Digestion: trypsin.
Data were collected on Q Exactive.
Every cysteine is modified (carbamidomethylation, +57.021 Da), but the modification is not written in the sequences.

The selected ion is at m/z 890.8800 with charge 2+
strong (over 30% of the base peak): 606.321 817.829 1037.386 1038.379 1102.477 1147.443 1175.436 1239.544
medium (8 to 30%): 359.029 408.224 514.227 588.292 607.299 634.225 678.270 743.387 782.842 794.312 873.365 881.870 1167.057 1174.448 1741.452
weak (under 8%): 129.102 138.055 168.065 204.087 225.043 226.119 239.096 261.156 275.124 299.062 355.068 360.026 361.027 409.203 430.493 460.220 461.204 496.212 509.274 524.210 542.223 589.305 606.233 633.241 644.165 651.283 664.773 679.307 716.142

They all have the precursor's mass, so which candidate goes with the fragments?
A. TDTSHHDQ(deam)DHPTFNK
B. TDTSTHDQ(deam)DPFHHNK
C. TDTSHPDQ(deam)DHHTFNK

A - TDTSHHDQ(deam)DHPTFNK. Number of matched b and y ions: 13 for A, 3 for B and 8 for C.

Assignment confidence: highly likely
Peak labels: y1-H2O (129.102), y2 (261.156), int(HH) (275.124), y3 (408.224), int(PTFN) (460.220), y4 (509.274), a5 (514.227), b5-H2O (524.210), b5 (542.223), y5-NH3 (589.305), y5 (606.321), b12-H2O++ (678.270), y6 (743.387), y13++ (782.842), b7 (794.312), b14++ (817.829), precursor-H2O++ (881.870), b9 (1038.379), y9 (1102.477), a10 (1147.443), b10 (1175.436), y10 (1239.544)